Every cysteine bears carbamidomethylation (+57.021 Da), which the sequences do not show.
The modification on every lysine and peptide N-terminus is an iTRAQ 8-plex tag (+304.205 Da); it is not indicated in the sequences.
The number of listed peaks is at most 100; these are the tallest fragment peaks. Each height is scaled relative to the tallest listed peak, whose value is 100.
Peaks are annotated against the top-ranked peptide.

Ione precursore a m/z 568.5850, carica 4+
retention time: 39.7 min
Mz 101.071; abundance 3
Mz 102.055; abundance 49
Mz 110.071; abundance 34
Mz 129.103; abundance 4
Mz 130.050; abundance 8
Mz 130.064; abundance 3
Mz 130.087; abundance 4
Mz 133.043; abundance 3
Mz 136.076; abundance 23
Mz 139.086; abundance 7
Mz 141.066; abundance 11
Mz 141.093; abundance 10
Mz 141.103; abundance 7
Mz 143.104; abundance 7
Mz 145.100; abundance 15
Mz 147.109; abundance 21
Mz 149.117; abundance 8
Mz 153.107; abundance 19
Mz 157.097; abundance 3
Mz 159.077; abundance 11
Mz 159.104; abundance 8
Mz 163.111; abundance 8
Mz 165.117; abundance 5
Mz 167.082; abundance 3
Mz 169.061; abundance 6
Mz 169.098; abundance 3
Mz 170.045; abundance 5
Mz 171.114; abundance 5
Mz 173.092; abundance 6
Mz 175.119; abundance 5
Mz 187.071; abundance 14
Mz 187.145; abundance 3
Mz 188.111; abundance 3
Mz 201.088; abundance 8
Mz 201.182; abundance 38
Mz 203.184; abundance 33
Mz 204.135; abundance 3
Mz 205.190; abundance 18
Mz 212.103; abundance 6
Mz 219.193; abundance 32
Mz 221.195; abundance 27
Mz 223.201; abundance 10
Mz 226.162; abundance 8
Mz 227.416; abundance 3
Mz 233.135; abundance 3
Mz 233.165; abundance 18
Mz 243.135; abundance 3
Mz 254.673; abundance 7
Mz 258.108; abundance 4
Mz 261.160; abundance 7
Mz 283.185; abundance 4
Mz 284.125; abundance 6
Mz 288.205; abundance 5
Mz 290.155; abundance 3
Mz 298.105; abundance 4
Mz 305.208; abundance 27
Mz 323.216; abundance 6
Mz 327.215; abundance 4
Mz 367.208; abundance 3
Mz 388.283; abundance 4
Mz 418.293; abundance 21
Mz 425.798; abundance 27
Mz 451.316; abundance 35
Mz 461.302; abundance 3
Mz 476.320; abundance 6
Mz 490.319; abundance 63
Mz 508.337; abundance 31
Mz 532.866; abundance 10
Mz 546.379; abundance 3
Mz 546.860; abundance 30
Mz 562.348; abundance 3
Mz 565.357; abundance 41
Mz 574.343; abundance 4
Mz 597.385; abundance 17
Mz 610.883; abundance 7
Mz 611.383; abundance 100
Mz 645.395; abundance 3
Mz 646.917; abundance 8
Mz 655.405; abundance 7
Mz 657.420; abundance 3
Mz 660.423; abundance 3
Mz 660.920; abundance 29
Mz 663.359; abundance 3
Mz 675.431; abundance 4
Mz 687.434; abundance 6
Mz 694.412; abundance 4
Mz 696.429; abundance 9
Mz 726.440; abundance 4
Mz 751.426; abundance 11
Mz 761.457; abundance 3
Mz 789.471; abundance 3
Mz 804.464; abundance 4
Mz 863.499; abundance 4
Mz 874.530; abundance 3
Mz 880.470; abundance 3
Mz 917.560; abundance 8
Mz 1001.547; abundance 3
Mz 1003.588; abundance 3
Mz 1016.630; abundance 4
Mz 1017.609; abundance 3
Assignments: 102.055 immonium E | 226.162 y1++ | 254.673 y2++ | 258.108 internal-AEG | 283.185 y3++ | 305.208 tag ion | 367.208 y5-H2O++ | 418.293 b1 | 425.798 b2++ | 451.316 y1 | 490.319 b3++ | 508.337 y2 | 546.860 b4++ | 565.357 y3 | 611.383 b5++ | 657.420 internal-KEL-H2O | 660.920 b6++ | 675.431 internal-KEL | 687.434 b7-H2O++ | 694.412 y4 | 696.429 b7++ | 751.426 y5 | 789.471 b9++ | 880.470 y6
Match: LKELEVAEGEGGK
Conf.: 0.99
Mods: only the fixed ones
Chemical formula: C79[13C]21H171N24[15N]3O31
Precursor error: -6.2 ppm
Backbone bonds with an ion: 12 of 12
Protein's organism: Capra hircus
Order not fixed by the main ion series: none

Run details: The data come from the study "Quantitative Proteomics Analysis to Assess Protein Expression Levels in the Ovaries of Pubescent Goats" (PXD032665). The biological material was derived from Capra hircus. The sample: strain: Anhui white goat; material: ovary; itraq mix: prepubertal and pubertal ovaries. enzyme=trypsin. Mass spectrometer used: Q Exactive HF.